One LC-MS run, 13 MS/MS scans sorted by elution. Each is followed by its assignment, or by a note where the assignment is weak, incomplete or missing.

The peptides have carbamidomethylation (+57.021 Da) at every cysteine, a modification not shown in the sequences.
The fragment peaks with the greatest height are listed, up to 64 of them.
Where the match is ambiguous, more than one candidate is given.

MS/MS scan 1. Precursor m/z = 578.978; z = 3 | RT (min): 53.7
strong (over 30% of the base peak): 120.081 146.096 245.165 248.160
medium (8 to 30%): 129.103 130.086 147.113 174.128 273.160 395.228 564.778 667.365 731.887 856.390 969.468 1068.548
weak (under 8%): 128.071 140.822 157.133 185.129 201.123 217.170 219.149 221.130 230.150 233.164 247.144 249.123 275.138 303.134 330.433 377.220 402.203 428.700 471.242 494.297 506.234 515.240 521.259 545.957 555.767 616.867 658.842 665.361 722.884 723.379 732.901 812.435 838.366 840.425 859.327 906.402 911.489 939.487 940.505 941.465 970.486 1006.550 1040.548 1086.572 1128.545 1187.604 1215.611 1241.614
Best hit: [+26.0157]-VFEGNRPTNSIVFTK (likely, 80%); alternatively something else (unlikely, 20%)
Ions assigned: 120.081 (F immonium), 129.103 (y1-H2O), 130.086 (y1-NH3), 147.113 (y1), 201.123 (SI internal), 219.149 (VF-CO internal), 221.130 (FT-CO internal), 230.150 (y2-H2O), 245.165 (a2), 247.144 (VF internal), 248.160 (y2), 249.123 (FT internal), 273.160 (b2), 377.220 (y3-H2O), 395.228 (y3), 402.203 (b3), 494.297 (y4), 521.259 (b9²⁺), 555.767 (b10-H2O²⁺), 564.778 (b10²⁺), 658.842 (y12-NH3²⁺), 667.365 (y12²⁺), 722.884 (y13-H2O²⁺), 723.379 (y13-NH3²⁺), 731.887 (y13²⁺), 1006.550 (y9), 1128.545 (b10), 1241.614 (b11)

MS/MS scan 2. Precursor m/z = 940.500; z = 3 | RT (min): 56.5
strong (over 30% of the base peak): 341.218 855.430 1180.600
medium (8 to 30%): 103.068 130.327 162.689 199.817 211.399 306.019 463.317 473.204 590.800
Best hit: EQARAEGIPVEM[+15.9949]VVIGDDSAFTVLKK selected as M+1 (possible, 60%); alternatively something else (possible, 40%)
Ions assigned: 473.204 (PVEM[+15.9949] internal), 590.800 (b11²⁺), 855.430 (b8), 1180.600 (b11)

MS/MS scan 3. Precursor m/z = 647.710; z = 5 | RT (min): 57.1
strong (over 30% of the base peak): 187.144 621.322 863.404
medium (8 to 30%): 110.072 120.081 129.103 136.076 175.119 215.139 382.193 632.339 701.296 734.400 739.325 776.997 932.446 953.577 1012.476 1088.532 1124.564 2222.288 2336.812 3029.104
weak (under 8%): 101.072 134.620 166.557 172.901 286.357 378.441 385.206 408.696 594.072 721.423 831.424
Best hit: IHMPAALVANLCDDRYNWCYHTEVQR selected as M+2 (likely, 80%); alternatively IHMPAALVAN[+0.9840]LCDDRYNWCYHTEVQR selected as M+1 (unlikely, 5%); alternatively IHMPAALVANLCDDRYN[+0.9840]WCYHTEVQR selected as M+1 (unlikely, 5%)
The 1 Da shift has two readings: isotope or deamidation.
Source protein: Choline dehydrogenase, mitochondrial (CHDH, Q8NE62) | Residues: 88-113 | Organism: Homo sapiens
Ions assigned under the best match: 101.072 (Q immonium), 110.072 (H immonium), 136.076 (Y immonium), 175.119 (y1), 382.193 (b3), 385.206 (y6²⁺), 621.322 (b6), 632.339 (y5), 701.296 (y15³⁺), 734.400 (b7), 776.997 (y17³⁺), 932.446 (y7)

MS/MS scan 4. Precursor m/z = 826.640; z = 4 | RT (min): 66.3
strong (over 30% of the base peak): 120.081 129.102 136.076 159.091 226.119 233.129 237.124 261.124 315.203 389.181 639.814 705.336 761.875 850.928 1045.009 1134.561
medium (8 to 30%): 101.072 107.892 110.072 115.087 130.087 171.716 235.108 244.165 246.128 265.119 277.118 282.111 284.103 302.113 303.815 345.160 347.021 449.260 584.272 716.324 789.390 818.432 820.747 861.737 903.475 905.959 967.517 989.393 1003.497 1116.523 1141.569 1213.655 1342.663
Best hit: TYWDFEFPQPYQPNFEFVGGLHCKPAK selected as M+1 (probable, 85%); alternatively TYWDFEFPQ[+0.9840]PYQPNFEFVGGLHCKPAK (unlikely, 5%)
The 1 Da shift has two readings: isotope or deamidation.
Chemical formula: C158H212N36O41S | Bond coverage: 5 of 26 | Source protein: UDP-glucuronosyltransferase 2A3 (UGT2A3, Q6UWM9) | Residues: 258-284 | Organism: Homo sapiens | Residues the ladder does not order: T1-Y2, W3-Q12, P13-E16, F17-V18, G19-K24, P25-K27
Ions assigned under the best match: 101.072 (Q immonium), 110.072 (H immonium), 120.081 (F immonium), 129.102 (y1-H2O), 130.087 (y1-NH3), 136.076 (Y immonium), 159.091 (W immonium), 226.119 (PQ internal), 233.129 (PY-CO internal), 237.124 (a2), 261.124 (PY internal), 265.119 (b2), 277.118 (FE internal), 302.113 (WD internal), 315.203 (y3), 389.181 (QPY internal), 850.928 (y15²⁺), 905.959 (y16-H2O²⁺), 967.517 (y9), 1213.655 (y11)

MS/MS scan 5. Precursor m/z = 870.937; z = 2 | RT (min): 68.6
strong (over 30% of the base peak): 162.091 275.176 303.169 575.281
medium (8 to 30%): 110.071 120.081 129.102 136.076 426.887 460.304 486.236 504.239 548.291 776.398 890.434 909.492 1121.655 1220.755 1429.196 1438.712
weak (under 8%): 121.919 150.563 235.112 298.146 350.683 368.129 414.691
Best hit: [+26.0157]-LYSNAYLNDLAGCIK (possible, 40%); alternatively something else (possible, 60%)
Ions assigned: 129.102 (y1-H2O), 136.076 (Y immonium), 275.176 (a2), 303.169 (b2), 486.236 (b4-H2O), 504.239 (b4), 548.291 (y5), 575.281 (b5), 776.398 (y7), 890.434 (y8), 1438.712 (y13)

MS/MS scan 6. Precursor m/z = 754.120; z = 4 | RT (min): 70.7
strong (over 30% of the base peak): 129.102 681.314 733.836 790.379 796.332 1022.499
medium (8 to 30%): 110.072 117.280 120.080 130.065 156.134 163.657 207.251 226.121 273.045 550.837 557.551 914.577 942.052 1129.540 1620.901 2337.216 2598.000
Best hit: IM[+15.9949]RDSPVIDGHNDLPWQLLDMFNNR selected as M+1 (possible, 60%); alternatively something else (possible, 40%)
Ions assigned: 110.072 (H immonium), 120.080 (F immonium), 681.314 (y5), 733.836 (b13²⁺), 790.379 (b14²⁺), 796.332 (y6), 1022.499 (y8)

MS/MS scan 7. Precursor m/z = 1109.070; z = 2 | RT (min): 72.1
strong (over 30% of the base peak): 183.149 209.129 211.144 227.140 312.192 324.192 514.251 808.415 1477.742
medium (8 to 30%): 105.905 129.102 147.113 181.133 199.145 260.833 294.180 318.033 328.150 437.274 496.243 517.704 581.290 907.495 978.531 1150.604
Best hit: [+42.0106]-LAPITSDPTEATAVGAVEASFK (probable, 90%)
Chemical formula: C98H157N23O35 | Bond coverage: 11 of 21 | Source protein: Pyruvate kinase PKM (PKM, P14618) | Residues: 401-422 | Organism: Homo sapiens | Residues the ladder does not order: L1-A2, T5-D7, P8-E10, A11-T12, G15-V17, E18-S20
Ions assigned: 129.102 (y1-H2O), 147.113 (y1), 183.149 (PI-CO internal), 199.145 (a2), 209.129 (b2-H2O), 211.144 (PI internal), 227.140 (b2), 294.180 (y2), 312.192 (PIT internal), 324.192 (b3), 328.150 (PTE internal), 437.274 (b4), 514.251 (PITSD internal), 581.290 (y5), 808.415 (y8), 907.495 (y9), 978.531 (y10), 1150.604 (y12), 1477.742 (y15)

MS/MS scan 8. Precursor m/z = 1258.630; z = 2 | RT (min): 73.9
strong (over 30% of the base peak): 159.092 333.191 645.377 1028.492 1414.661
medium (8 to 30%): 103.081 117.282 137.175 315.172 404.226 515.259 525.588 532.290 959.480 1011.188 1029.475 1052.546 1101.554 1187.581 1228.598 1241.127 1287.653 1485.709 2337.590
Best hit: AAPGDRTMLDSLWAAGQELQAWK selected as M+1 (probable, 90%)
Chemical formula: C111H171N31O34S | Bond coverage: 10 of 22 | Source protein: Triokinase/FMN cyclase (TKFC, Q3LXA3) | Residues: 488-510 | Organism: Homo sapiens | Residues the ladder does not order: A1-D5, R6-D10, S11-L12, G16-E18, W22-K23
Ions assigned: 159.092 (W immonium), 333.191 (y2), 404.226 (y3), 515.259 (y4-NH3), 532.290 (y4), 645.377 (y5), 959.480 (y8), 1028.492 (b10), 1052.546 (y18²⁺), 1101.554 (y10), 1228.598 (b12), 1287.653 (y11), 1414.661 (b13), 1485.709 (b14)

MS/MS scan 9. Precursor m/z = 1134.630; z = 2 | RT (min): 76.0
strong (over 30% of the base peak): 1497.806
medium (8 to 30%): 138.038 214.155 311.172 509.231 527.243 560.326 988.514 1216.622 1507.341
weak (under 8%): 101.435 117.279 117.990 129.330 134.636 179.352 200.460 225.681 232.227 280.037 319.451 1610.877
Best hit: QLSQSLLPAIVELAEDAKWR selected as M+1 (probable, 90%)
Chemical formula: C102H167N27O31 | Bond coverage: 5 of 19 | Residues the ladder does not order: Q1-L6, P8-I10, V11-E12, L13-D16, A17-R20
Ions assigned: 214.155 (a2), 311.172 (b3-H2O), 527.243 (b5-NH3), 560.326 (y4), 988.514 (y8), 1216.622 (y10), 1497.806 (y13), 1610.877 (y14)

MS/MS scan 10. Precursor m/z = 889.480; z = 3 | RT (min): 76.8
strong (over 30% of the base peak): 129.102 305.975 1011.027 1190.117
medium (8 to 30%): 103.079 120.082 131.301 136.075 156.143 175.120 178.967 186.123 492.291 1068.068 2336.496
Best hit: TGKPFNPLLGETYELIREDLGFR selected as M+1 (possible, 60%); alternatively something else (possible, 40%)
Ions assigned: 120.082 (F immonium), 136.075 (Y immonium), 175.120 (y1), 186.123 (GK internal), 492.291 (y4), 1011.027 (y17²⁺), 1068.068 (y18²⁺), 1190.117 (y20²⁺)

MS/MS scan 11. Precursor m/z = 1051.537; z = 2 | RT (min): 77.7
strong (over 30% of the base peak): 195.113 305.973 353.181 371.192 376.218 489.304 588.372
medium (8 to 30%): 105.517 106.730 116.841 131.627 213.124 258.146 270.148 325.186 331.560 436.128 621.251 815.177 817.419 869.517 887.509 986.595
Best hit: [+42.0106]-LGGTIDDCELVEGLVLTQK (possible, 40%); alternatively something else (possible, 60%)
Ions assigned: 195.113 (b2-H2O), 213.124 (b2), 258.146 (y2-NH3), 270.148 (b3), 353.181 (b4-H2O), 371.192 (b4), 376.218 (y3), 489.304 (y4), 588.372 (y5), 869.517 (y8-H2O), 887.509 (y8), 986.595 (y9)

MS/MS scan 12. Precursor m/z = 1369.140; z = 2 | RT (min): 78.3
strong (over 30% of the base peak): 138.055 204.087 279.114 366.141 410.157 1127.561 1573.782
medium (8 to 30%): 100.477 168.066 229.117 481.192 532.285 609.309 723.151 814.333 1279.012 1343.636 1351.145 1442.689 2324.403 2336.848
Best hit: MFMAYKDLYMVTDLELYEAFSR selected as M+1 (probable, 90%)
Chemical formula: C126H186N26O36S3 | Bond coverage: 8 of 21 | Source protein: Dihydropyrimidinase (DPYS, Q14117) | Residues: 160-181 | Organism: Homo sapiens | Residues the ladder does not order: M1-F2, Y5-Y9, T12-D13, L14-Y17, E18-R22
Ions assigned: 229.117 (DL internal), 279.114 (b2), 410.157 (b3), 481.192 (b4), 609.309 (y5), 1127.561 (y9), 1343.636 (y11), 1442.689 (y12), 1573.782 (y13)

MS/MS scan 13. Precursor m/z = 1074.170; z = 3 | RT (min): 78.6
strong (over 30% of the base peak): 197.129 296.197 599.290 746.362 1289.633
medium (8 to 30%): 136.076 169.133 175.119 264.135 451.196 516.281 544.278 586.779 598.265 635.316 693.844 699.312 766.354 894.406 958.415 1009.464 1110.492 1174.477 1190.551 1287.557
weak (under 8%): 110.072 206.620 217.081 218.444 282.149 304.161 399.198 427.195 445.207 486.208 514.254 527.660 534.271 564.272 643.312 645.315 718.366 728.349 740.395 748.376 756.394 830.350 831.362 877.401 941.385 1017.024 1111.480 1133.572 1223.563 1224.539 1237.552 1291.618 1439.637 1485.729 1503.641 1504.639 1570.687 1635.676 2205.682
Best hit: HSGGFIFPPSYVPVVMSELTDQMTFM[+15.9949]ER selected as M+2 (confident, 99%)
Chemical formula: C145H216N34O43S3 | Bond coverage: 18 of 27 | Source protein: UDP-glucuronosyltransferase 2B7 (UGT2B7, P16662) | Residues: 183-210 | Organism: Homo sapiens | Residues the ladder does not order: H1-F5, P8-S10, V15-M16, S17-E18, T20-D21
Ions assigned: 110.072 (H immonium), 136.076 (Y immonium), 169.133 (VP-CO internal), 175.119 (y1), 197.129 (VP internal), 217.081 (SE internal), 296.197 (VPV internal), 304.161 (y2), 445.207 (PPSY internal), 451.196 (y3), 486.208 (b5), 514.254 (b10²⁺), 544.278 (PPSYV internal), 586.779 (b11-H2O²⁺), 598.265 (y4), 599.290 (b6), 635.316 (y5-CH4SO), 643.312 (PVVMSE internal), 645.315 (b12²⁺), 693.844 (b13²⁺), 699.312 (y5), 718.366 (a7), 728.349 (b7-H2O), 746.362 (b7), 766.354 (y6-CH4SO), 830.350 (y6), 894.406 (y7-CH4SO), 941.385 (y7-NH3), 958.415 (y7), 1110.492 (y9-CH4SO), 1174.477 (y9), 1190.551 (b11), 1223.563 (y10-CH4SO), 1287.557 (y10), 1289.633 (b12), 1439.637 (y12-CH4SO), 1485.729 (b14), 1503.641 (y12), 1504.639 (y12+i), 1570.687 (y13-CH4SO)

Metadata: The sample derives from Homo sapiens. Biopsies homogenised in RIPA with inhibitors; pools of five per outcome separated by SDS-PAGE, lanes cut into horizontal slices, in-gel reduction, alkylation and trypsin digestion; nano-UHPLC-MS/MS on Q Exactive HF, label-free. Sample details: run type: fraction series; material: kidney cortex biopsy, pooled; fraction: gel slice 12. Proteins were proteolysed with trypsin. Acquisition was done on Q Exactive HF.